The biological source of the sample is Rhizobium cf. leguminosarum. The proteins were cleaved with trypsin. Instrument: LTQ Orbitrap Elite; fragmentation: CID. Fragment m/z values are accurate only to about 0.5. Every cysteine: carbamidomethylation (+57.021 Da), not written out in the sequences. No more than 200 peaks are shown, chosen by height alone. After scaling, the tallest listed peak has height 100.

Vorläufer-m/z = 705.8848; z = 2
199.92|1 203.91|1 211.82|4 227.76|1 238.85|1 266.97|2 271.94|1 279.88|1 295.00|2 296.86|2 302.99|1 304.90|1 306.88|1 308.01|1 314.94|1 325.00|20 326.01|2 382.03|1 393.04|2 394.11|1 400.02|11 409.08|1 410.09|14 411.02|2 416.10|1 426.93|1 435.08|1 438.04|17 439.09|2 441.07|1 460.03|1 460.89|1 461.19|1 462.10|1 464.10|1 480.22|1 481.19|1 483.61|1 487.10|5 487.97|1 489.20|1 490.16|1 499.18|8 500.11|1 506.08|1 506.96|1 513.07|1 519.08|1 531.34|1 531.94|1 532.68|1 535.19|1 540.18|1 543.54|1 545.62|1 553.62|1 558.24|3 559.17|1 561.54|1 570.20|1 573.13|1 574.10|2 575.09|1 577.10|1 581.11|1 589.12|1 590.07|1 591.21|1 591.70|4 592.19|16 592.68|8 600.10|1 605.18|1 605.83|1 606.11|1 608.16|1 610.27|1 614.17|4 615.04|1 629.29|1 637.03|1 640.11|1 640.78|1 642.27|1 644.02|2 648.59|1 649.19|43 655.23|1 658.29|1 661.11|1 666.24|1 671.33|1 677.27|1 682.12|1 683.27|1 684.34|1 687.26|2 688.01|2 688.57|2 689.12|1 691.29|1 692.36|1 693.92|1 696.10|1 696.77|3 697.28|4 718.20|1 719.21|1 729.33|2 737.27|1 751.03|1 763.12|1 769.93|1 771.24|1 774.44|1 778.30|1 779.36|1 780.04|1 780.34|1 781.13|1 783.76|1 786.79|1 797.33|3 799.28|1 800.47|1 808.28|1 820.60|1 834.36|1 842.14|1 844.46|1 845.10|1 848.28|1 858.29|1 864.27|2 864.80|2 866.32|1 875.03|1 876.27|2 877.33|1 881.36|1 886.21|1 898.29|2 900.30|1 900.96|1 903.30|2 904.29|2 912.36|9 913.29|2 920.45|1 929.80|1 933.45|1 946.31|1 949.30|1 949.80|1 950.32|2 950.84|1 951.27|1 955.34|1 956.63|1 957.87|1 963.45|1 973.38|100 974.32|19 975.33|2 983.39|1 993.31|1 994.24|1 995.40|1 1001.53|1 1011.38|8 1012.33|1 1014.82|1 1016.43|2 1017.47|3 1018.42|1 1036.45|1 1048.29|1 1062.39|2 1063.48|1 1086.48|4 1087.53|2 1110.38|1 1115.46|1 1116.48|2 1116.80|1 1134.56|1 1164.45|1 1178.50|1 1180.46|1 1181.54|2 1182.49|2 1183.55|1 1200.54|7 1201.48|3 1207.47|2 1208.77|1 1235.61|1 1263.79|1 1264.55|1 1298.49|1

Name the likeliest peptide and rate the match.
IPNIPFDDVPVGK - very strong, 99%

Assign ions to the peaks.
- y4, 400.02
- y5, 499.18
- y6, 614.17
- y8, 876.27
- y9, 973.38
- y9^2, 487.10
- y10, 1086.48
- y11, 1200.54
- y12^2, 649.19
- b3, 325.00
- b4, 438.04
- b7, 797.33
- b8, 912.36
- b9, 1011.38
- b11, 1207.47
- y11-H2O, 1182.49
- y11-H2O^2, 591.70
- a4, 410.09
- prec-H2O^2, 696.77
- b4 iso1, 439.09
- y5 iso1, 500.11
- y6 iso1, 615.04
- y8 iso1, 877.33
- b8 iso1, 913.29
- y9 iso1, 974.32
- b9 iso1, 1012.33
- y10 iso1, 1087.53
- y11-H2O iso1, 1183.55
- y11 iso1, 1201.48

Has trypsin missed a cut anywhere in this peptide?
Count: 0.

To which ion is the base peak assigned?
m/z 973.38 is assigned as y9, that is, the last 9 residues (PFDDVPVGK), charge 1+.